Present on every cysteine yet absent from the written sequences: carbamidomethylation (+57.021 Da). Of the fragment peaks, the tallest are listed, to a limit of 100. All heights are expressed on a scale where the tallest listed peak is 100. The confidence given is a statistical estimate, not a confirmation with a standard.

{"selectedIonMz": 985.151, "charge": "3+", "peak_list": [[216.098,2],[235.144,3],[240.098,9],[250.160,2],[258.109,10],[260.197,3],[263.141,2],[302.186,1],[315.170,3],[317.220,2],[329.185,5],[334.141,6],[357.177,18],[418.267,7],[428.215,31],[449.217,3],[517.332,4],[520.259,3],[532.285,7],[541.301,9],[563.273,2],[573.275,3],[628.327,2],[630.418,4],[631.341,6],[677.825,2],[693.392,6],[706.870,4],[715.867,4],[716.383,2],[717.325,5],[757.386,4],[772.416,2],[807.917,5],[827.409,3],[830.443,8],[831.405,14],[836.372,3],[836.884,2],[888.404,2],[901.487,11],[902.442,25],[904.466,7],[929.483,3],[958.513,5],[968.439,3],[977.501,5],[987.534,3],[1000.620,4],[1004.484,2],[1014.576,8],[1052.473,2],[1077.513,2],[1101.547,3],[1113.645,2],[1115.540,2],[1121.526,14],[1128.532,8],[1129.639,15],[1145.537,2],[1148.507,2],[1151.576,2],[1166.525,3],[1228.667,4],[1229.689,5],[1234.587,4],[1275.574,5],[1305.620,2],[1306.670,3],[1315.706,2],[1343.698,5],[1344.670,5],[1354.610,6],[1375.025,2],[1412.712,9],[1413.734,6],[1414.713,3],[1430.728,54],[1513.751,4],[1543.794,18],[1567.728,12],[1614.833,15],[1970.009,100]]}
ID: no reliable match

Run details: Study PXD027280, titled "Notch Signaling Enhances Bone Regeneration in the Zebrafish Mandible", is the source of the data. The sample under study is from Danio rerio. Experimental condition: material: regenerating mandible tissue. Proteins were proteolysed with trypsin. MS instrument: Q Exactive HF. Charge deconvolution was applied to those fragments whose charge was readable.